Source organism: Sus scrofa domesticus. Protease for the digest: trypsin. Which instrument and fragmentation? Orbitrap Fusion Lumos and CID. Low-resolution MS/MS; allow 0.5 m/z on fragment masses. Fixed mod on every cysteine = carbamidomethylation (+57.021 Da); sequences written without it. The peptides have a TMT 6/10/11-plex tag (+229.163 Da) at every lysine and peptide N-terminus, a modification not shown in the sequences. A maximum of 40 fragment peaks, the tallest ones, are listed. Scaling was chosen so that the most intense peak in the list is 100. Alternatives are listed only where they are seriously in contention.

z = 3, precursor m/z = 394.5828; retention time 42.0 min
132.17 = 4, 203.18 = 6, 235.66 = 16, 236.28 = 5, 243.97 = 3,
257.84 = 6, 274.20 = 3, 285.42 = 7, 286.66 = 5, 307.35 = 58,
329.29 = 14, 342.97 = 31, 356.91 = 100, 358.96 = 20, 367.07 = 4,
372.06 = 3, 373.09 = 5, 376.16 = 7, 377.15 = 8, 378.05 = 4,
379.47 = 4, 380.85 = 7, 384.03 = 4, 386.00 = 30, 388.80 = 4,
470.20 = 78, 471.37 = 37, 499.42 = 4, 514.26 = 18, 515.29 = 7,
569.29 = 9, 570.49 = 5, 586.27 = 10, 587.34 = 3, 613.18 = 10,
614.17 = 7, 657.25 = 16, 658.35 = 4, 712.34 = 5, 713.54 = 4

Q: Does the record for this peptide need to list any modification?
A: No modifications to list.

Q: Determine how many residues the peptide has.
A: Residues: 8.

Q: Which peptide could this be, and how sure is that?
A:
- FHVVPVVR - 0.99

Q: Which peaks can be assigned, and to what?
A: 235.66 -> y4²⁺, 274.20 -> y2, 307.35 -> b3²⁺, 356.91 -> b4²⁺, 373.09 -> y3, 377.15 -> b1, 470.20 -> y4, 514.26 -> b2, 515.29 -> b2+i, 569.29 -> y5, 570.49 -> y5+i, 613.18 -> b3, 712.34 -> b4

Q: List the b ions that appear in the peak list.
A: b1, b2, b3 and b4.